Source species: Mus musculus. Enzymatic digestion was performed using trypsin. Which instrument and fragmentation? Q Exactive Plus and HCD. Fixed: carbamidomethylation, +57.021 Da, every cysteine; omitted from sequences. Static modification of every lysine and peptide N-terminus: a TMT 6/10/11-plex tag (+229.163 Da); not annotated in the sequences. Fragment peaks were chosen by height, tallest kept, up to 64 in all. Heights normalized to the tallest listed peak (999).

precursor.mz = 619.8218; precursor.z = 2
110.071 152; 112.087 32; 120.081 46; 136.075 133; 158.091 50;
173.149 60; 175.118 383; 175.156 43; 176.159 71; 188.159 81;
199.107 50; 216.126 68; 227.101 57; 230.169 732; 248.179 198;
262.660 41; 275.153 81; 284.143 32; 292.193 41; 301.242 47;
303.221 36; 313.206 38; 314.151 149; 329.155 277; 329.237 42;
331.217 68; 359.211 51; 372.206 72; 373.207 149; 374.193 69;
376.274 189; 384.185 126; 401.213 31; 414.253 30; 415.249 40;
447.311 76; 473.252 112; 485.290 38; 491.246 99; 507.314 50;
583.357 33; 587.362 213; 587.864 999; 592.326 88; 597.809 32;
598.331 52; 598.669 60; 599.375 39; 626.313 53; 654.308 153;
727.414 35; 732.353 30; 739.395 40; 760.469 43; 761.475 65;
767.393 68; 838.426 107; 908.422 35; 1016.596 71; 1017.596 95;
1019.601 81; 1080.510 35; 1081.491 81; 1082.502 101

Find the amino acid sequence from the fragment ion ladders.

A neutral mass of 1237.629 Da follows from the precursor at m/z 619.8218 with charge 2+.

y fragments, read from the C-terminus, starting with one water and one proton (19.018):
y1 175.118: +156.100 = R
y3 401.213: +226.095 = a gap that fits E + P (order open)
y 908.422: +507.209 = an unassigned stretch
From the final y ion to the full peptide (MH+): 330.21 = T with the terminal +229.16

b ladder, starting at 1.007 for a proton, read from the N-terminus:
b1 331.217: +330.210 = T with the terminal +229.16
b2 491.246: +160.029 = C(+57.02)
b3 654.308: +163.062 = Y
b4 767.393: +113.085 = L/I
b5 838.426: +71.033 = A
From the final b ion to the full peptide (MH+, water subtracted): 382.20 = an unassigned stretch

From these steps alone: TCYLA{226.095}R. L = Leu or Ile.

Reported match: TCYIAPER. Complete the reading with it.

PE weighs 226.095, for the gap of 226.095.
Peptide mass: 1237.633 Da (calculated).

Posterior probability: 99%
Peak identities: 230.169 is tag ion | 175.118 is y1 | 654.308 is b3 | 136.075 is immonium Y | 384.185 is y3-NH3 | 838.426 is b5 | 491.246 is b2 | 767.393 is b4 | 331.217 is b1 | 626.313 is a3 | 158.091 is y1-NH3 | 739.395 is a4 | 303.221 is a1 | 908.422 is y7 | 112.087 is immonium R-NH3 | 401.213 is y3